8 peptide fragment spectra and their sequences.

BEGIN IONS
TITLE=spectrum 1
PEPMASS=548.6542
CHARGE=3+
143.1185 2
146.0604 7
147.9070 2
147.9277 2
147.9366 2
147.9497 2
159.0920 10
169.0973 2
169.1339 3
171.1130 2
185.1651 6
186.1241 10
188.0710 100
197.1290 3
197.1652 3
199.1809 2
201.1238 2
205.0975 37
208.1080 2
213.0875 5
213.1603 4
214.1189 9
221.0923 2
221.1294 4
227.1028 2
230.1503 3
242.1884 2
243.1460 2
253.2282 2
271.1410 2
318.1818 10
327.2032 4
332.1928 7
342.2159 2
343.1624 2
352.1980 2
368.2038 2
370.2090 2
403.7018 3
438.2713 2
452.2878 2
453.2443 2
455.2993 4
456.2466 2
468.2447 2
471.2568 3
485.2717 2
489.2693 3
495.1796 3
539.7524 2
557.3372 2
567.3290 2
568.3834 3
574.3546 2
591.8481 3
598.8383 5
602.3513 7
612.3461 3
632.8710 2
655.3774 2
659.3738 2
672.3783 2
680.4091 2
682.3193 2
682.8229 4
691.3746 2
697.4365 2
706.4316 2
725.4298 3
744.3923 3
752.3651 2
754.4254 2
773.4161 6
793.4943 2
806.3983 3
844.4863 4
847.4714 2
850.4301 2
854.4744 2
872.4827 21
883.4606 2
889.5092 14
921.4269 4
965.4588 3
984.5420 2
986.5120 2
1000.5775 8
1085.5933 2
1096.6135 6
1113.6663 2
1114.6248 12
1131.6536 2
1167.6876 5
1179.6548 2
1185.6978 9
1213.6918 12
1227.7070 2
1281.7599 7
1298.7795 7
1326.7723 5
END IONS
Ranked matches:
  KTGTTIGNVKNVIIW 99%
PTMs: none
Precursor mass error: +0.1 ppm
Organism: Caenorhabditis elegans
Order not shown by the fragments: K1-T2, G3-T5
Assignments: 159.0920 is immonium W, 205.0975 is y1, 230.1503 is b2, 271.1410 is int(GNV), 318.1818 is y2, 327.2032 is int(NVI), 342.2159 is int(NVK), 370.2090 is b4-H2O, 455.2993 is int(KNVI), 471.2568 is b5-H2O, 489.2693 is b5, 574.3546 is a6, 598.8383 is b12-NH3^2, 602.3513 is b6, 655.3774 is b13-NH3^2, 659.3738 is b7, 773.4161 is b8, 844.4863 is a9, 854.4744 is b9-H2O, 872.4827 is b9, 1000.5775 is b10, 1096.6135 is b11-H2O, 1114.6248 is b11, 1185.6978 is a12, 1213.6918 is b12, 1298.7795 is a13, 1326.7723 is b13

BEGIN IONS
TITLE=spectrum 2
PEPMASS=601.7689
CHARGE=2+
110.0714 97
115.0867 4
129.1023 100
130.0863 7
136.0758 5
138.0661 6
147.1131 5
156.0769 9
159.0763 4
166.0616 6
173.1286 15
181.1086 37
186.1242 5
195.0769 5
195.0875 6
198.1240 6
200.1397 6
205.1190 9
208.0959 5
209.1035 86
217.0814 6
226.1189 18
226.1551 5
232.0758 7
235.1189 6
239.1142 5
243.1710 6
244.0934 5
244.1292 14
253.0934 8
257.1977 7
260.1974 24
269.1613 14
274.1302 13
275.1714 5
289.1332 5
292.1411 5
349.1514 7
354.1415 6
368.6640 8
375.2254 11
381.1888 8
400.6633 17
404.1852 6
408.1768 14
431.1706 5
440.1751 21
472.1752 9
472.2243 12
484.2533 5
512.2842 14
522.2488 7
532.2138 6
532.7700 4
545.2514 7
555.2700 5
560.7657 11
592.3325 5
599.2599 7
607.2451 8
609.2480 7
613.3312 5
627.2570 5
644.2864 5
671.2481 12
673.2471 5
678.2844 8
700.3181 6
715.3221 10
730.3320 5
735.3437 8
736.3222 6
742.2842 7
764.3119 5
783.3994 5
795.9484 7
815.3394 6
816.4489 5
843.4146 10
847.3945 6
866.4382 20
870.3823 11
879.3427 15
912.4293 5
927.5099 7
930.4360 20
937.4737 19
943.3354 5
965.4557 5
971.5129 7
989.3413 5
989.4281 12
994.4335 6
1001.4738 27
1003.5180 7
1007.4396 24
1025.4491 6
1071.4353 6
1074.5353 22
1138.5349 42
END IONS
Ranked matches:
  HAM(ox)SM(ox)THDKL 99%
PTMs: oxidation on M3 and oxidation on M5
Precursor mass error: +1.1 ppm
Organism: Caenorhabditis elegans
Order not shown by the fragments: H1-A2, S4-M5
Assignments: 110.0714 is immonium H, 181.1086 is a2, 209.1035 is b2, 243.1710 is y2-NH3, 260.1974 is y2, 292.1411 is b3-CH4SO, 354.1415 is int(THD), 375.2254 is y3, 381.1888 is int(HDK), 472.1752 is b8^2, 512.2842 is y4, 613.3312 is y5, 627.2570 is b6-CH4SO, 673.2471 is b6-H2O, 764.3119 is b7-CH4SO, 783.3994 is y7-CH4SO, 847.3945 is y7, 879.3427 is b8-CH4SO, 930.4360 is y8-CH4SO, 943.3354 is b8, 994.4335 is y8, 1001.4738 is y9-CH4SO, 1007.4396 is b9-CH4SO, 1071.4353 is b9

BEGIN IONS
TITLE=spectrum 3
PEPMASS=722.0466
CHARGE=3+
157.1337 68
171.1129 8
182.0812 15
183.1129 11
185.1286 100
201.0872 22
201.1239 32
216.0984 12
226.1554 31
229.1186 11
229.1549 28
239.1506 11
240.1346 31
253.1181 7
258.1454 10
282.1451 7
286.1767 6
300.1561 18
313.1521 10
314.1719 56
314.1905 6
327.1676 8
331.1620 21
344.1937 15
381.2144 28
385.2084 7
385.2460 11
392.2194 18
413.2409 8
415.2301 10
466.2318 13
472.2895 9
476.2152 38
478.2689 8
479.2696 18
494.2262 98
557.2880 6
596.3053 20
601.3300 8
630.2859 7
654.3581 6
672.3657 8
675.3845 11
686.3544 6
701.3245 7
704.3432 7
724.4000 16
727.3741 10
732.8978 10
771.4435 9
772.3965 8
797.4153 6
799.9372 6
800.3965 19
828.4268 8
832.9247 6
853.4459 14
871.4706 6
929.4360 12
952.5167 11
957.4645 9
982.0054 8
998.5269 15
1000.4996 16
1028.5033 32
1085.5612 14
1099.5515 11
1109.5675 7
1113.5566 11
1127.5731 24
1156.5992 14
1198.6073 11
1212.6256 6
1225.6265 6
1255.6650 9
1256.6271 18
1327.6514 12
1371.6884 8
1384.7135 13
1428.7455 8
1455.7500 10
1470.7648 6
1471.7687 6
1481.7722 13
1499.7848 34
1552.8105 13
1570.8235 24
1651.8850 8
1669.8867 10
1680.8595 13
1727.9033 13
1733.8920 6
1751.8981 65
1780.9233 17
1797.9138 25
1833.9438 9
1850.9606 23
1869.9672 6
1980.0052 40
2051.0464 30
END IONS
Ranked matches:
  LAEVASEDRAAVVEKSQKAY 99%
PTMs: none
Precursor mass error: +0.4 ppm
Organism: Caenorhabditis elegans
Order not shown by the fragments: R9-A11
Assignments: 157.1337 is a2, 182.0812 is y1, 185.1286 is b2, 240.1346 is int(VAS-H2O), 253.1181 is y2, 258.1454 is int(VAS), 282.1451 is int(AEV-H2O), 286.1767 is a3, 300.1561 is int(AEV), 314.1719 is b3, 344.1937 is int(KSQ), 381.2144 is y3, 385.2460 is a4, 413.2409 is b4, 415.2301 is int(SQKA), 472.2895 is int(KSQK), 557.2880 is b11^2, 596.3053 is y5, 675.3845 is y12^2, 724.4000 is y6, 732.8978 is y13^2, 797.4153 is y14^2, 828.4268 is b16^2, 853.4459 is y7, 952.5167 is y8, 982.0054 is y18-NH3^2, 1085.5612 is a11, 1113.5566 is b11, 1212.6256 is b12, 1680.8595 is y15, 1733.8920 is y16-H2O, 1751.8981 is y16, 1833.9438 is y17-NH3, 1850.9606 is y17, 1980.0052 is y18, 2051.0464 is y19

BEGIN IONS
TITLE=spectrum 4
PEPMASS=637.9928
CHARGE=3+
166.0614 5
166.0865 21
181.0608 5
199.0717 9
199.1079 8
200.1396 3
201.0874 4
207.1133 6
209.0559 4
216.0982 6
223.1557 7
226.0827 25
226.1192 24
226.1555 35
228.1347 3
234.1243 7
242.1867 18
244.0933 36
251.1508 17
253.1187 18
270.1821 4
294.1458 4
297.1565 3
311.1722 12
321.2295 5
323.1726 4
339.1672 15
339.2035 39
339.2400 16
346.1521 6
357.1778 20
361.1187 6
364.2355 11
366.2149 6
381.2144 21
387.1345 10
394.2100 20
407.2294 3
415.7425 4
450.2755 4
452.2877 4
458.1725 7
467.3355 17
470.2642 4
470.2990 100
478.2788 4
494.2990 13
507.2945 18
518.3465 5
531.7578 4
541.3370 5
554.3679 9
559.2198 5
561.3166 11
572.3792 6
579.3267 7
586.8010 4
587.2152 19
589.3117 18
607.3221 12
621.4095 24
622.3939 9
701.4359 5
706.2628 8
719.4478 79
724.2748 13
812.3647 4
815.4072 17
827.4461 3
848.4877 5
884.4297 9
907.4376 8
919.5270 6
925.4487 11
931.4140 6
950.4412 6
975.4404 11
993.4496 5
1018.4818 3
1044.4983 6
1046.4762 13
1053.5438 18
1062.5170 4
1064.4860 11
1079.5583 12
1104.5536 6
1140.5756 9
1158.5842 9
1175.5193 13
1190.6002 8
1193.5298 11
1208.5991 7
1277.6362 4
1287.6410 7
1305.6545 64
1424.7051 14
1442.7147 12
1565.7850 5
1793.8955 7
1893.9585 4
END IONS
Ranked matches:
  ENLLHPEC(cam)AEPKLKSF 99%
PTMs: carbamidomethylation on C8
Precursor mass error: +0.3 ppm
Organism: Caenorhabditis elegans
Order not shown by the fragments: E1-N2
Assignments: 166.0865 is y1, 200.1396 is int(NL-CO), 201.0874 is int(AE), 216.0982 is a2, 223.1557 is int(LH-CO), 226.0827 is b2-H2O, 226.1555 is int(PK), 228.1347 is int(NL), 242.1867 is int(KL), 244.0933 is b2, 251.1508 is int(LH), 253.1187 is y2, 339.1672 is b3-H2O, 339.2400 is int(PKL), 357.1778 is b3, 361.1187 is int(EC(cam)A), 364.2355 is int(LLH), 381.2144 is y3, 387.1345 is int(PEC(cam)), 415.7425 is y7-H2O^2, 458.1725 is int(PEC(cam)A), 467.3355 is int(PKLK), 470.2642 is b4, 478.2788 is int(NLLH), 494.2990 is y4, 554.3679 is int(PKLKS), 579.3267 is a5, 587.2152 is int(PEC(cam)AE), 589.3117 is b5-H2O, 607.3221 is b5, 622.3939 is y5, 701.4359 is y6-H2O, 719.4478 is y6, 815.4072 is b7-H2O, 848.4877 is y7, 919.5270 is y8, 975.4404 is b8-H2O, 993.4496 is b8, 1046.4762 is b9-H2O, 1064.4860 is b9, 1079.5583 is y9, 1175.5193 is b10-H2O, 1190.6002 is y10-H2O, 1193.5298 is b10, 1208.5991 is y10, 1287.6410 is y11-H2O, 1305.6545 is y11, 1424.7051 is y12-H2O, 1442.7147 is y12

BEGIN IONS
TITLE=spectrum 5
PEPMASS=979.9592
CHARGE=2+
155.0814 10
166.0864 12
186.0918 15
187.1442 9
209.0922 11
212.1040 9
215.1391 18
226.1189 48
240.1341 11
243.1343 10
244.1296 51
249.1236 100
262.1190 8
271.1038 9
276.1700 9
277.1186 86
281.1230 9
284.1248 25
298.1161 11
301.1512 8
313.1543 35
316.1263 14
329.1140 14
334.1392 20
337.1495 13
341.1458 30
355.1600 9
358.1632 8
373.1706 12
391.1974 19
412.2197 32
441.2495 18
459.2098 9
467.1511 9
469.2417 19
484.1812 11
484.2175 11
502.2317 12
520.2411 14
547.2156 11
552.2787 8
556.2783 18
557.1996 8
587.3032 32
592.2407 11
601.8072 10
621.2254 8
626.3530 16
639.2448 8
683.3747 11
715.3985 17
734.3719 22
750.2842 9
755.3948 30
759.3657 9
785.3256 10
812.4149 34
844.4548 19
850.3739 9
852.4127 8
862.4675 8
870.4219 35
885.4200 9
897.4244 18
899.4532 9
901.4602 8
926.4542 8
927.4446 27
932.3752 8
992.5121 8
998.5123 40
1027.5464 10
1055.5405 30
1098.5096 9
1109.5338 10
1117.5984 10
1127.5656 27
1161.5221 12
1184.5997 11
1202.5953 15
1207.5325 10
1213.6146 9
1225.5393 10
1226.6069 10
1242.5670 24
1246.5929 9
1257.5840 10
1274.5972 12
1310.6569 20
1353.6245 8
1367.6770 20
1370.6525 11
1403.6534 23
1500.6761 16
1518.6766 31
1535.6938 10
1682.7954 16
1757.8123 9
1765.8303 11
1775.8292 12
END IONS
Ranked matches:
  FEGSGNGPGEKTLEDKFF 99%
PTMs: none
Precursor mass error: -1.0 ppm
Organism: Caenorhabditis elegans
Order not shown by the fragments: F1-E2, S4-N6, G9-E10
Assignments: 166.0864 is y1, 212.1040 is int(GPG), 249.1236 is a2, 277.1186 is b2, 284.1248 is int(PGE), 313.1543 is y2, 316.1263 is b3-H2O, 334.1392 is b3, 341.1458 is int(GPGE), 355.1600 is int(EDK-H2O), 358.1632 is int(LED), 373.1706 is int(EDK), 391.1974 is int(DKF), 412.2197 is int(PGEK), 441.2495 is y3, 459.2098 is int(TLED), 520.2411 is int(EDKF), 556.2783 is y4, 592.2407 is b6, 626.3530 is int(PGEKTL), 785.3256 is b9-H2O, 897.4244 is b17^2, 899.4532 is y7, 932.3752 is b10, 1027.5464 is y8, 1161.5221 is b12, 1213.6146 is y10, 1257.5840 is b13-NH3, 1274.5972 is b13, 1310.6569 is y11, 1367.6770 is y12, 1403.6534 is b14, 1500.6761 is b15-H2O, 1518.6766 is b15, 1682.7954 is y16, 1775.8292 is b17-H2O

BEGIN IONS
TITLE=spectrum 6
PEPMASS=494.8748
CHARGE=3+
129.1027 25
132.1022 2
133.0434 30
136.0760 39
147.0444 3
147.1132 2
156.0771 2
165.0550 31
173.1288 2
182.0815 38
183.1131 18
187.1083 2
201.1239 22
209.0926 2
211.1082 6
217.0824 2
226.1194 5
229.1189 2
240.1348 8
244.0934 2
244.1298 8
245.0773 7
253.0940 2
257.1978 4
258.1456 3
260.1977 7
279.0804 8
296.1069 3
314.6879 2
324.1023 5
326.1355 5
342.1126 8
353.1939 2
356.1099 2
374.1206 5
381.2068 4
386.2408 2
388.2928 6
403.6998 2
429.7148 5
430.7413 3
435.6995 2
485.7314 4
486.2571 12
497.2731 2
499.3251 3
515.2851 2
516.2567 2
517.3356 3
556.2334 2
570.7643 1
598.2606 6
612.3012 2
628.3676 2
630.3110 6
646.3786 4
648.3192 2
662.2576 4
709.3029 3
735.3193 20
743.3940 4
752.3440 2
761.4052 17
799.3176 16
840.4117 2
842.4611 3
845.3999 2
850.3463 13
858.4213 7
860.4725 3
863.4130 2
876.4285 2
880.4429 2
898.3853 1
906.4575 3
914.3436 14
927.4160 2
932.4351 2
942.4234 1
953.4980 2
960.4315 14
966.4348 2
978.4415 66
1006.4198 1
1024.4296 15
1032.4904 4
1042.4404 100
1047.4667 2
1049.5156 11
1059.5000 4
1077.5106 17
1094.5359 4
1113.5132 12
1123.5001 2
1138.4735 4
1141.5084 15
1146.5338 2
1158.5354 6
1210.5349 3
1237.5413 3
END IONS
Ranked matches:
  KDHM(ox)RDAGDVC(cam)Y 99%
PTMs: oxidation on M4 and carbamidomethylation on C11
Precursor mass error: -0.1 ppm
Organism: Caenorhabditis elegans
Order not shown by the fragments: K1-D2, H3-A7
Assignments: 133.0434 is immonium C(cam), 136.0760 is immonium Y, 182.0815 is y1, 226.1194 is b2-H2O, 244.0934 is int(DAG), 244.1298 is b2, 324.1023 is y2-H2O, 342.1126 is y2, 353.1939 is a3, 435.6995 is b7^2, 556.2334 is int(DHM(ox)R), 863.4130 is b8-CH4SO, 927.4160 is b8, 978.4415 is b9-CH4SO, 1024.4296 is b9-H2O, 1042.4404 is b9, 1077.5106 is b10-CH4SO, 1113.5132 is a10, 1123.5001 is b10-H2O, 1141.5084 is b10, 1237.5413 is b11-CH4SO

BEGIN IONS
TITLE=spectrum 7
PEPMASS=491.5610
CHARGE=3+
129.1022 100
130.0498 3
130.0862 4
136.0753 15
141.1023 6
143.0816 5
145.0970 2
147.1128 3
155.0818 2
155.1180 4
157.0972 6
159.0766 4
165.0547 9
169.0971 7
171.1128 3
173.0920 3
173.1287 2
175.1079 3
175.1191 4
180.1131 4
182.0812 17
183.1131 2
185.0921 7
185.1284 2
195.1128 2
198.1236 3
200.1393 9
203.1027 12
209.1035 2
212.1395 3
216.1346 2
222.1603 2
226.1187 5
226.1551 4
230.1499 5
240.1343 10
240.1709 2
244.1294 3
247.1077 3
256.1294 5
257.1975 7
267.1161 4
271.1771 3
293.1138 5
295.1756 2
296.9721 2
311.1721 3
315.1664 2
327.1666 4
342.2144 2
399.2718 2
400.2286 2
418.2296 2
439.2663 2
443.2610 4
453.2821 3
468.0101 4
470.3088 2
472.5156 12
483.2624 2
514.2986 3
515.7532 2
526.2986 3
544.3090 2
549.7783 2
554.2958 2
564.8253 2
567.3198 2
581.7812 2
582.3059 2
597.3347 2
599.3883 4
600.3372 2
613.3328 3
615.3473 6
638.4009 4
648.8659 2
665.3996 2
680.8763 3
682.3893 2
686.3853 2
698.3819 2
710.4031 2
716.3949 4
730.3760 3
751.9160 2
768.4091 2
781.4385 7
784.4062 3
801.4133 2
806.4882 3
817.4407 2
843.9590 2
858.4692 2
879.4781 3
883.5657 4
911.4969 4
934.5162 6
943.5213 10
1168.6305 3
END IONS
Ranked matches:
  KKSAM(ox)DKNQDEY 90%
PTMs: oxidation on M5
Precursor mass error: -0.1 ppm
Organism: Caenorhabditis elegans
Order not shown by the fragments: S3-D10
Assignments: 129.1022 is b2^2, 136.0753 is immonium Y, 182.0812 is y1, 240.1709 is b2-NH3, 257.1975 is b2, 293.1138 is y2-H2O, 515.7532 is b9-NH3^2, 581.7812 is b10^2, 613.3328 is b6-CH4SO

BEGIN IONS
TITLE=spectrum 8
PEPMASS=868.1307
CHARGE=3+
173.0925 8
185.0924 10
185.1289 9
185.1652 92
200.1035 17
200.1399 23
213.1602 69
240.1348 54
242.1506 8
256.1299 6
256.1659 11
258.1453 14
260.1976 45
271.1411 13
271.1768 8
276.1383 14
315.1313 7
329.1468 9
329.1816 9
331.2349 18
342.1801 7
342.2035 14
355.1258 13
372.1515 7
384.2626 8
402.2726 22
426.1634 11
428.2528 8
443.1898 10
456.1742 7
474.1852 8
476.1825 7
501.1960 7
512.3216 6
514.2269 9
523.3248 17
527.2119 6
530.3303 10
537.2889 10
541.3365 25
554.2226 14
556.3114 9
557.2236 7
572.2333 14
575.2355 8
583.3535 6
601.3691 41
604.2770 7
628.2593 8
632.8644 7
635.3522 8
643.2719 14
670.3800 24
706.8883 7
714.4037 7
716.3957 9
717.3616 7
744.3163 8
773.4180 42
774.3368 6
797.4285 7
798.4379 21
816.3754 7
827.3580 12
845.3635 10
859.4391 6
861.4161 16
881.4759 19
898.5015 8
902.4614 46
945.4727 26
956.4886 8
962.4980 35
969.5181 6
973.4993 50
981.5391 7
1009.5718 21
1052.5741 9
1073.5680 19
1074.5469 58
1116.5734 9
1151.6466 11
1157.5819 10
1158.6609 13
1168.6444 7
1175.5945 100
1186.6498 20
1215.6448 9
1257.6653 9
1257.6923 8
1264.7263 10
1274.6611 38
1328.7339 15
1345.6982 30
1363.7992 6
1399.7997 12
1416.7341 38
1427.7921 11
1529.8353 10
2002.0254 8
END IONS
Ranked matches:
  LVEKAEQM(ox)KIAAVTTAEGDAQAAKL 99%
PTMs: oxidation on M8
Precursor mass error: +0.7 ppm
Organism: Caenorhabditis elegans
Order not shown by the fragments: L1-V2, K4-A5, K24-L25
Assignments: 173.0925 is int(TA), 185.1289 is int(IA), 185.1652 is a2, 200.1035 is int(AQ), 200.1399 is int(KA), 213.1602 is b2, 240.1348 is int(EK-H2O), 242.1506 is int(AAV), 256.1659 is int(IAA), 258.1453 is int(EK), 260.1976 is y2, 271.1411 is int(AQA), 271.1768 is int(AAK), 276.1383 is int(M(ox)K), 315.1313 is int(DAQ), 329.1468 is int(AEQ), 329.1816 is int(EKA), 331.2349 is y3, 342.1801 is int(AQAA), 342.2035 is b3, 372.1515 is int(GDAQ), 384.2626 is y4-H2O, 402.2726 is y4, 428.2528 is int(VEKA), 476.1825 is int(AEQM(ox)), 523.3248 is b5-H2O, 530.3303 is y5, 537.2889 is b9^2, 541.3365 is b5, 601.3691 is y6, 670.3800 is b6, 714.4037 is b13^2, 716.3957 is y7, 773.4180 is y8, 798.4379 is b7, 881.4759 is b8-CH4SO, 902.4614 is y9, 945.4727 is b8, 973.4993 is y10, 1009.5718 is b9-CH4SO, 1073.5680 is b9, 1074.5469 is y11, 1157.5819 is y12-H2O, 1158.6609 is a10, 1168.6444 is b10-H2O, 1175.5945 is y12, 1186.6498 is b10, 1257.6923 is b11, 1264.7263 is b12-CH4SO, 1274.6611 is y13, 1328.7339 is b12, 1345.6982 is y14, 1363.7992 is b13-CH4SO, 1399.7997 is a13, 1416.7341 is y15, 1427.7921 is b13, 1529.8353 is y16, 2002.0254 is b19

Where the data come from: organism=Caenorhabditis elegans. Enzyme: chymotrypsin.